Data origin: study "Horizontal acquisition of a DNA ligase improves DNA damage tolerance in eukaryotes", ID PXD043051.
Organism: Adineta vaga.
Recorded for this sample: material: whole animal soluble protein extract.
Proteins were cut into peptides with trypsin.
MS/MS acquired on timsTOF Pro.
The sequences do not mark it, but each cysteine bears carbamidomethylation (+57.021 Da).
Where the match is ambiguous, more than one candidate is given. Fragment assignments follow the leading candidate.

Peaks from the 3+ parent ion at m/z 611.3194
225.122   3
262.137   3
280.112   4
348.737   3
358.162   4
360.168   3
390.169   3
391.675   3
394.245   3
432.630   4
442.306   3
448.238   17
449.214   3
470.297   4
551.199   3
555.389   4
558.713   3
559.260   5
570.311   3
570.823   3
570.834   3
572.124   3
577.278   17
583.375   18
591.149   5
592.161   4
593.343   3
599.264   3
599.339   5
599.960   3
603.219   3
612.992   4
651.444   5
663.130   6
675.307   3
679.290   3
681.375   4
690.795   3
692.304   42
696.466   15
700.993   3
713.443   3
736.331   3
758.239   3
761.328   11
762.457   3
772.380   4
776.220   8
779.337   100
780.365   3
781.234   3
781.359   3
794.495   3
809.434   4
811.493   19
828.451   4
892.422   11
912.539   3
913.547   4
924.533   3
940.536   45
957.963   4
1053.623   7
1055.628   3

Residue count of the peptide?
15 residues.

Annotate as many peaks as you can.
448.24 y3 +ICR, 577.28 y4 +E, 692.30 y5 +D, 779.34 y6 +S, 390.17 y6++, 892.42 y7 +I, 470.30 b4, 696.47 b6 +IL, 348.74 b6++, 811.49 b7 +D, 940.54 b8 +E, 1053.62 b9 +I, 570.83 b10++ +S, 761.33 y6-H2O, 442.31 a4, 912.54 a8, 358.16 int LDE

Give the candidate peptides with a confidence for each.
{"KIVEILDEISDEICR": 0.99}

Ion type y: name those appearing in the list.
y3, y4, y5, y6 and y7.

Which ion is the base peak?
m/z 779.337 = y6; the last 6 residues (SDEICR), charge 1+.